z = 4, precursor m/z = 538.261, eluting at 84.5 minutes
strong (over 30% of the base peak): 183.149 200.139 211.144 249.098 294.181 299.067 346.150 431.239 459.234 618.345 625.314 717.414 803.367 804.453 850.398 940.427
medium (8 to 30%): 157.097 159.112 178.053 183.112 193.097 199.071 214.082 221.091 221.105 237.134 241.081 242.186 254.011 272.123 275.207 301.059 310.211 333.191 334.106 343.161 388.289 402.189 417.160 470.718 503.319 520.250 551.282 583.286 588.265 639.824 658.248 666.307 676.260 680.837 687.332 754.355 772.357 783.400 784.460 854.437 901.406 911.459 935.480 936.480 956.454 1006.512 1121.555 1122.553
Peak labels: y2 at 294.181, y5 at 551.282, y6 at 666.307, y7 at 803.367, y7²⁺ at 402.189, y8 at 940.427, y8²⁺ at 470.718, y9²⁺ at 520.250, y11²⁺ at 625.314, y13²⁺ at 754.355, b2 at 249.098, b3 at 346.150, b4 at 459.234, b7 at 772.357, b8 at 901.406, y12-H2O²⁺ at 680.837, a2 at 221.105, a4 at 431.239, internal PLV at 310.211
Call: [-17.0265]-QHPLPSEEPLVHHDAGEFK
Estimated confidence: secure, 99%
Modified residues: cyclisation to pyroglutamate on the N-terminus
Theoretical neutral mass: 2149.0229 Da
Backbone bonds with an ion: 12 of 18
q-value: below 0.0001
From protein: Pre-mRNA-splicing factor ATP-dependent RNA helicase PRP43 (PRP43, P53131)
Protein positions: 33-51
Species: Saccharomyces cerevisiae
Measured neutral mass: 2149.015 Da
Order not shown by the fragments: Q1-H2, P5-S6, P9-L10, A15-E17, F18-K19

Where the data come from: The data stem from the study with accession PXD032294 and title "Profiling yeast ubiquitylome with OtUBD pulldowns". Species of origin: Saccharomyces cerevisiae. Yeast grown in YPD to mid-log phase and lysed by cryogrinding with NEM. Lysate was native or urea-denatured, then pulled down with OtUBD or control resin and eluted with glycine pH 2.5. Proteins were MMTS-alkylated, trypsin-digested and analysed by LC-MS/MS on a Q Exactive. Experimental condition: material: whole cell lysate, affinity pulldown eluate; medium: YPD; time: mid-exponential phase. The protease used was trypsin. Instrument: Q Exactive.